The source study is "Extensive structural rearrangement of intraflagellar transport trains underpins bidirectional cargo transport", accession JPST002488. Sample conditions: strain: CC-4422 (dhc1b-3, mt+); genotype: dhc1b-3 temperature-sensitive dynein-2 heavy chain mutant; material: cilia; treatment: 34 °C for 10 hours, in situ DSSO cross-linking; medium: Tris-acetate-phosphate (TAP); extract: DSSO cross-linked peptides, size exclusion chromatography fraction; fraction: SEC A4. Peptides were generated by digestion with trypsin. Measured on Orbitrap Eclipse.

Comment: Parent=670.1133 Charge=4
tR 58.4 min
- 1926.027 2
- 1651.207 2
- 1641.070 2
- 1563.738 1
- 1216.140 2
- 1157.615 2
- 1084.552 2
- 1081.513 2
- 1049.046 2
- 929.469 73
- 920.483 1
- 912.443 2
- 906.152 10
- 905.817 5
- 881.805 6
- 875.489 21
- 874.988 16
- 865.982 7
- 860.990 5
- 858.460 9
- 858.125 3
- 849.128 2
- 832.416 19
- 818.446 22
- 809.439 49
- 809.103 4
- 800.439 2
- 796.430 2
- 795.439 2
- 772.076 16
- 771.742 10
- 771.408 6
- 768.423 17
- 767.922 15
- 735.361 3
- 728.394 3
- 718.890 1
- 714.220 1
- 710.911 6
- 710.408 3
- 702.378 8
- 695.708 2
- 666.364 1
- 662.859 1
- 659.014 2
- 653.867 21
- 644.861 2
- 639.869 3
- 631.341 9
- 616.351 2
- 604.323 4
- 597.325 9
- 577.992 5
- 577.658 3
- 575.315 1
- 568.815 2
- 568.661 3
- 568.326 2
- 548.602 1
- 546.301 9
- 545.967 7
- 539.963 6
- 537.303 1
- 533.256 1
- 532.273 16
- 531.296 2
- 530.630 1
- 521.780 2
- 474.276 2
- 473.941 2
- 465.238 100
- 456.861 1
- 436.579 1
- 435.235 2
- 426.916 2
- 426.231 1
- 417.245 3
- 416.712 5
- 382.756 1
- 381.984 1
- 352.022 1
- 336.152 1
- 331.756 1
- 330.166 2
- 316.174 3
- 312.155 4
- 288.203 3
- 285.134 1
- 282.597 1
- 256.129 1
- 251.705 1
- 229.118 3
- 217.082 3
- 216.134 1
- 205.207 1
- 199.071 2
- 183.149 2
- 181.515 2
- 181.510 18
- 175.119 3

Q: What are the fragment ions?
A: 175.119 = y_1, 288.203 = y_2, 604.323 = y_5, 735.361 = y_6, 832.416 = y_7, 416.712 = y_7^2, 929.469 = y_8, 465.238 = y_8^2, 521.780 = y_9^2, 771.408 = y_14^2, 285.134 = b_2, 435.235 = b_8^2, 568.815 = b_11^2, 597.325 = b_12^2, 653.867 = b_13^2, 710.408 = b_14^2, 473.941 = b_14^3, 767.922 = b_15^2, 818.446 = b_16^2, 545.967 = b_16^3, 874.988 = b_17^2, 912.443 = y_8-17, 426.231 = b_8-18^2, 531.296 = b_10-18^2, 644.861 = b_13-18^2, 809.439 = b_16-18^2, 865.982 = b_17-18^2, 199.071 = internal DT-18, 217.082 = internal DT, 229.118 = internal LD, 256.129 = internal TGP, 312.155 = internal LDT-18, 330.166 = internal LDT, 474.276 = b_14^3 13C, 546.301 = b_16^3 13C, 768.423 = b_15^2 13C, 875.489 = b_17^2 13C

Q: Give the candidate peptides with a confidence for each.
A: HFKNIATGPLGGILDTLPPMMNALR (99%)

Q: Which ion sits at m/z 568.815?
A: The peak at m/z 568.815 is assigned to b_11^2, which represents the first 11 residues (HFKNIATGPLG), charge 2+.